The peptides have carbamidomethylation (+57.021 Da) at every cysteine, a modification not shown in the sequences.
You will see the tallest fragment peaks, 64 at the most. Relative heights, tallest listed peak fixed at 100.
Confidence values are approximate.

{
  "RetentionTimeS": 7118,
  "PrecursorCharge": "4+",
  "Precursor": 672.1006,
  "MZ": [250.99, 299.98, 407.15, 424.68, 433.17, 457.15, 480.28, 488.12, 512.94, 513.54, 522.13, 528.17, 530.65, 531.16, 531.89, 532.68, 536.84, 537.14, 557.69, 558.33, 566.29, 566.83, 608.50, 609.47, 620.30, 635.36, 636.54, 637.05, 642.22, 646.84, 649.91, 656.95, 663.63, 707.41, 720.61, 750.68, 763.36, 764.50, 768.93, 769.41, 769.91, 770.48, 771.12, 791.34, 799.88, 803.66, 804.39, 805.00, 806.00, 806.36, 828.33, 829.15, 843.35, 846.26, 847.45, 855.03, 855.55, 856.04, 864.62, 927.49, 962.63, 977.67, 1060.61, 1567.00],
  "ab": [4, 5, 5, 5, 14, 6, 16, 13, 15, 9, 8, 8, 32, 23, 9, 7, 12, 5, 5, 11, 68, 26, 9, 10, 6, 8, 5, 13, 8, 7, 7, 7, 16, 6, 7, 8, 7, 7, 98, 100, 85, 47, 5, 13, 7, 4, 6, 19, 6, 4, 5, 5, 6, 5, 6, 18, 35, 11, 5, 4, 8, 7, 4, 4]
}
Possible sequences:
1. MFQQEVTITAPNGLHTRPAAQ(deam)FVK, probability 70%
2. MFQQEVTITAPN(deam)GLHTRPAAQFVK, probability 20%
The fragments leave the site open.
From protein: Phosphocarrier protein HPr (ptsH, P0AA06)
Residues: 1-24
Protein's organism: Escherichia coli
Observed mass: 2684.373 Da
Labelled peaks (first sequence):
a2: 250.99
b3: 407.15
y14+++: 512.94
y4: 522.13
y15+++: 536.84
y17+++: 608.50
y12++: 663.63
y13++: 720.61
b6: 763.36
y14++: 769.41
y15++: 804.39
y16++: 855.03
b8: 977.67
b9-H2O: 1060.61

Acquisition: Sample organism: Escherichia coli. Conditions of this sample: material: cells. The proteins underwent trypsin digestion. The mass spectrometer used for acquisition was LTQ Orbitrap Elite. Fragment m/z values are accurate only to about 0.5.